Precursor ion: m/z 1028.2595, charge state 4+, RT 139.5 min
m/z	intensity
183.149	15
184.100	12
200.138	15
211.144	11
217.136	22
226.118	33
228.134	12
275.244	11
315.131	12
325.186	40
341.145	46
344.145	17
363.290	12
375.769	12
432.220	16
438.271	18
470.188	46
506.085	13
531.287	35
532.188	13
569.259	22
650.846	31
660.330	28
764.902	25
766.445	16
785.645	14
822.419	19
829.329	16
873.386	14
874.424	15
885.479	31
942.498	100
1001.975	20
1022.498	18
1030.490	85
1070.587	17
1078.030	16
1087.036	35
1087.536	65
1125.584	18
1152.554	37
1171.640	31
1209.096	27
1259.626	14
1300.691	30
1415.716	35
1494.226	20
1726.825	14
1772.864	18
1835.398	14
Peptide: LSQPLNISNASPQDEVIMLGTEEDLDETKGPKEVQER (confidence 99%)
Molecular formula: C173H285N47O66S
Calculated mass: 4109.0110 Da
Precursor mass error: -0.5 ppm
Share of listed intensity explained: 80%
Cleavages seen: 19 of 36
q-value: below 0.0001
From protein: Vitamin B12-dependent ribonucleotide reductase (CT0578, Q8KEV4)
Protein positions: 871-907
Species: Chlorobaculum tepidum
Stretches of unproven order: L1-I7, S8-S11, P12-V16, T21-E22, P31-K32, Q35-R37
Assignments: 432.22 is y(3) +QER | 531.29 is y(4) +V | 660.33 is y(5) +E | 885.48 is y(7) +PK | 942.50 is y(8) +G | 1070.59 is y(9) +K | 1171.64 is y(10) +T | 1300.69 is y(11) +E | 650.85 is y(11)++ | 1415.72 is y(12) +D | 764.90 is y(13)++ +L | 822.42 is y(14)++ +D | 1772.86 is y(15) +E | 1001.98 is y(17)++ +TE | 1030.49 is y(18)++ +G | 1087.04 is y(19)++ +L | 1152.55 is y(20)++ +M | 1209.10 is y(21)++ +I | 766.45 is b(7) | 1125.58 is b(11) | 1078.03 is y(19)-H2O++ | 183.15 is internal PL-CO | 200.14 is internal LN-CO | 211.14 is internal PL | 226.12 is internal QP | 228.13 is internal LN | 325.19 is internal PLN | 341.15 is internal PQD | 344.15 is internal DEV | 438.27 is internal PLNI | 470.19 is internal PQDE | 569.26 is internal PQDEV | 1087.54 is y(19)++ M+1

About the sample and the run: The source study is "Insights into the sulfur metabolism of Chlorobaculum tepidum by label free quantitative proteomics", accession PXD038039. The sample is from Chlorobaculum tepidum TLS. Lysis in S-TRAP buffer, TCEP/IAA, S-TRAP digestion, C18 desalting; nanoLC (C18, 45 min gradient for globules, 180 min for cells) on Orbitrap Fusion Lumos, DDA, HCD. Sample conditions: material: whole cell lysate; time: 20 hours post incubation. Protease for the digest: trypsin. MS/MS fragmentation: HCD.